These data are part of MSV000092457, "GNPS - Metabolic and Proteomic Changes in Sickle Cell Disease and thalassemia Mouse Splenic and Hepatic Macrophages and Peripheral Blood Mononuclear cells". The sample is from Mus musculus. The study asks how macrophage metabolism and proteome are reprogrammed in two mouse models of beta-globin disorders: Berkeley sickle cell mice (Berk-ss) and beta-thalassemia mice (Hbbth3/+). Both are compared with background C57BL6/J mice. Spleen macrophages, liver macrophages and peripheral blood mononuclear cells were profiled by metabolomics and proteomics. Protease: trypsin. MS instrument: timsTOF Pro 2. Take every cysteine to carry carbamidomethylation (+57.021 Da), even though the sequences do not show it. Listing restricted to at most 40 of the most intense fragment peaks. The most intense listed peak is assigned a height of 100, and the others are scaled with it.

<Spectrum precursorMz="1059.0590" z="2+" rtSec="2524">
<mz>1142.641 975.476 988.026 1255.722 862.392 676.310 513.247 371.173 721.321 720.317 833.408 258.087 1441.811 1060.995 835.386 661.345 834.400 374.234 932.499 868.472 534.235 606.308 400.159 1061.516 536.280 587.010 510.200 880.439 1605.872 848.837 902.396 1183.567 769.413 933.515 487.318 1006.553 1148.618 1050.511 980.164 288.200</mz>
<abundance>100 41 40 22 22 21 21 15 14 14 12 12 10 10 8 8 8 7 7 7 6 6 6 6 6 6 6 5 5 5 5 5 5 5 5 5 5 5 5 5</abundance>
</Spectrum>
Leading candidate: AAPCIYWLPLTESQIVQK
Conf.: 0.99
Molecular formula: C98H153N23O27S
Calculated monoisotopic mass: 2116.1027 Da
Explained intensity: 68%
Source protein: Apoptotic chromatin condensation inducer in the nucleus (Acin1, Q9JIX8)
Position in protein: 1219-1236
Labelled peaks: 371.173 is int PCI; 374.234 is y3; 400.159 is b4; 487.318 is y4; 513.247 is b5; 534.235 is int PCIY; 676.310 is b6; 720.317 is int PCIYW; 834.400 is a7; 862.392 is b7; 932.499 is y8; 975.476 is b8; 988.026 is y16 2+; 1142.641 is y10; 1255.722 is y11; 1441.811 is y12